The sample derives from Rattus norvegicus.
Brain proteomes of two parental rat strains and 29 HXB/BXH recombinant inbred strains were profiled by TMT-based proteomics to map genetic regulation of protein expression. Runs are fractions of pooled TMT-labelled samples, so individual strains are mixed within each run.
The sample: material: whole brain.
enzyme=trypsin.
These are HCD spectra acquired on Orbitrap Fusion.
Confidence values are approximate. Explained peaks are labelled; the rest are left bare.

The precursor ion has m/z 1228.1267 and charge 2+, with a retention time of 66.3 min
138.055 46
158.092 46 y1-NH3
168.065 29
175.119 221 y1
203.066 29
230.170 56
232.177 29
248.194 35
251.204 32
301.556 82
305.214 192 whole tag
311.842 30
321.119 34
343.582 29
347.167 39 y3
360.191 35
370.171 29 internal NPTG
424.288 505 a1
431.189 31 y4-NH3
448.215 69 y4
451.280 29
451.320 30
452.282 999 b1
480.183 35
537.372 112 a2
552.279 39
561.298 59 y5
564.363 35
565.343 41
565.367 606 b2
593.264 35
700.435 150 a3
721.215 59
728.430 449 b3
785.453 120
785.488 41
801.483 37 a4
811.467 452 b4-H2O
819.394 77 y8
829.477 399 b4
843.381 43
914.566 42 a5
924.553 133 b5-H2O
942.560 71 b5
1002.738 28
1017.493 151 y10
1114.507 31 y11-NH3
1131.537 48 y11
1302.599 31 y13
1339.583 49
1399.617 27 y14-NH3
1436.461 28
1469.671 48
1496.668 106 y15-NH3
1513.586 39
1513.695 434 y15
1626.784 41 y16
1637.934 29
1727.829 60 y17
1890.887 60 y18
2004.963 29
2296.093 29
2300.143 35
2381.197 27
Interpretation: [TMTpro]-FLYTIPNGNNPTGNSLTGDR
Estimated probability: 0.99
Not ruled out: n/a
Modified residues: a TMTpro tag on the N-terminus; Monoisotopic mass: 2454.2464 Da; Bond coverage: 13 of 19; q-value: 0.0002; Protein: Kynurenine/alpha-aminoadipate aminotransferase, mitochondrial (Aadat, Q64602); Protein positions: 193-212; Species: Rattus norvegicus; Measured neutral mass: 2454.239 Da